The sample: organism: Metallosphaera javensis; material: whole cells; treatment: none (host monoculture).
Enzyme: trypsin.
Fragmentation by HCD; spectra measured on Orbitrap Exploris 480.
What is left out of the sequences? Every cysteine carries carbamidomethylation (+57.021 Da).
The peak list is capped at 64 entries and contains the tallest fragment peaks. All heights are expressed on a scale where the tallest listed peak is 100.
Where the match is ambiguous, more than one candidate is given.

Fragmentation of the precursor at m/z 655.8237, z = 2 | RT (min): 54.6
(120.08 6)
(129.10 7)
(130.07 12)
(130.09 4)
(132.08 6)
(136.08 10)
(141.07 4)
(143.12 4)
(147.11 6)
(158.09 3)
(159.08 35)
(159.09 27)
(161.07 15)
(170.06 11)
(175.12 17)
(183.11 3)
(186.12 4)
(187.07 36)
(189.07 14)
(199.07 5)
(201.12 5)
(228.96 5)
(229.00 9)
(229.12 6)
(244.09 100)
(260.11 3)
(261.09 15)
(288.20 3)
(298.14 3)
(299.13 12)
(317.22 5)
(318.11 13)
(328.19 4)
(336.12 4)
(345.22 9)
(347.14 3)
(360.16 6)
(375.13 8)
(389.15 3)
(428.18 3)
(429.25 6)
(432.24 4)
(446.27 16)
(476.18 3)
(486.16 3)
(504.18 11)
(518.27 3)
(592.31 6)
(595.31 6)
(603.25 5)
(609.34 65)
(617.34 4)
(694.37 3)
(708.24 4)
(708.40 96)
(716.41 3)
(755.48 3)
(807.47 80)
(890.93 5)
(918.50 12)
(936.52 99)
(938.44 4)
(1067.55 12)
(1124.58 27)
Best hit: DAGMEVVYTGLR
Match probability: 99%
Modified residues: none | Error: -0.6 ppm | Explained intensity: 80% | Neutral mass: 1309.633 Da | Order not shown by the fragments: D1-A2
Peak annotations:
136.08 → Y immonium
158.09 → y1-NH3
159.08 → a2
161.07 → internal-GM-CO
175.12 → y1
187.07 → b2
189.07 → internal-GM
201.12 → internal-EV-CO
229.12 → internal-EV
244.09 → b3
260.11 → internal-AGM
261.09 → internal-ME
288.20 → y2
318.11 → internal-GME
345.22 → y3
360.16 → internal-MEV
375.13 → b4
389.15 → internal-AGME
429.25 → y4-NH3
446.27 → y4
476.18 → a5
486.16 → b5-H2O
504.18 → b5
592.31 → y5-NH3
603.25 → b6
609.34 → y5
708.40 → y6
807.47 → y7
918.50 → y8-H2O
936.52 → y8
1067.55 → y9
1124.58 → y10